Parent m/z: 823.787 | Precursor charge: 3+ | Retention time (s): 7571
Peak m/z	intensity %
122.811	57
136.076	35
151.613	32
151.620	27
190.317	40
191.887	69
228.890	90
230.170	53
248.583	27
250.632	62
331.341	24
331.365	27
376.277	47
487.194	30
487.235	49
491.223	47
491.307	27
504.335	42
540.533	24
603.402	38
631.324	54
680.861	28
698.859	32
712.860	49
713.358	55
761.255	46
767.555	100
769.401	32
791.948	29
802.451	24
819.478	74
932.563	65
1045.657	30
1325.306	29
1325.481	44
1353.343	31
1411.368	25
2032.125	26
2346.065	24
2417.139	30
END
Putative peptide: [+229.1629]-VRDVM[+15.9949]ATENYLLSEVQK[+229.1629]
Match probability: 90%
Mods: a TMT 6/10/11-plex tag on the N-terminus, oxidation on M5 and a TMT 6/10/11-plex tag on K17 | Calculated mass: 2468.3351 Da | Intensity explained: 36% | Backbone bonds with an ion: 7 of 16 | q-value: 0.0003 | Protein match: DNA-directed RNA polymerase subunit beta' (rpoC, A0A508ZAW6) | Organism: Lacticaseibacillus rhamnosus | Residues whose order the peaks leave open: V1-N9, S13-E14
Marked peaks:
y5: 819.478
y6: 932.563
b10^2 iso1: 713.358
b9^2: 631.324
intact tag: 230.170
b10^2: 712.860
y1: 376.277
y2: 504.335
y3: 603.402
Y immonium: 136.076
b11^2: 769.401
y7: 1045.657
y5-NH3: 802.451

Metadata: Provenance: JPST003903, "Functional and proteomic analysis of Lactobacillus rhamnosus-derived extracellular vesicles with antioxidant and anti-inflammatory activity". Taxon: Lacticaseibacillus rhamnosus. The enzyme used for digestion was trypsin. Fragmented using HCD.